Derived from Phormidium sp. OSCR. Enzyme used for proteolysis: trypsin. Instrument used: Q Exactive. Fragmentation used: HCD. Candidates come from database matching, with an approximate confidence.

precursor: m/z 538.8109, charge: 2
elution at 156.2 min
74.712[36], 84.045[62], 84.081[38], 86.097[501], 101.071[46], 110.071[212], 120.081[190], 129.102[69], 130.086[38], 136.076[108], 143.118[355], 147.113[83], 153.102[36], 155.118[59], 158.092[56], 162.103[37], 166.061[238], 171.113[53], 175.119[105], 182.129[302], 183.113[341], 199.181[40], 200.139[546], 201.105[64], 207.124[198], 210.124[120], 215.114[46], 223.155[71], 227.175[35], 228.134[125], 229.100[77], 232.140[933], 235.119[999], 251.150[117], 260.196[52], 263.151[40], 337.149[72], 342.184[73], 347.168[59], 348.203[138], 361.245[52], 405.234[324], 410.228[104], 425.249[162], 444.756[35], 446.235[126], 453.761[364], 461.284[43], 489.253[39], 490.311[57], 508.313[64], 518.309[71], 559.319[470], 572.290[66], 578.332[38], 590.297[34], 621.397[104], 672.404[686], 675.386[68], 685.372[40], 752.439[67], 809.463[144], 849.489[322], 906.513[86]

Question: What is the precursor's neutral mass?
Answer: Applying (m/z − 1.00728) × 2 yields 1075.607 Da.

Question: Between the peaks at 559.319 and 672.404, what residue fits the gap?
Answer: Peak-to-peak difference 113.085; matches leucine or isoleucine (L/I), residue mass 113.084.

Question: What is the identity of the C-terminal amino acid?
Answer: R, that is, arginine.

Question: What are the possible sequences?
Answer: GLPHLIVDGR
Chance of being right: 0.90
Alternatives: -

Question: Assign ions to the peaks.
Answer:
175.12,y1
232.14,y2
347.17,y3
446.24,y4
559.32,y5
672.40,y6
809.46,y7
405.23,y7 2+
906.51,y8
453.76,y8 2+
171.11,b2
518.31,b5
158.09,y1-NH3
215.11,y2-NH3
444.76,y8-H2O 2+
153.10,b2-H2O
143.12,a2
490.31,a5
199.18,LI-CO internal
207.12,PH-CO internal
223.16,HL-CO internal
227.18,LI internal
235.12,PH internal
251.15,HL internal
348.20,LPH internal
461.28,LPHL internal
675.39,PHLIVD internal
86.10,imm L/I
110.07,imm H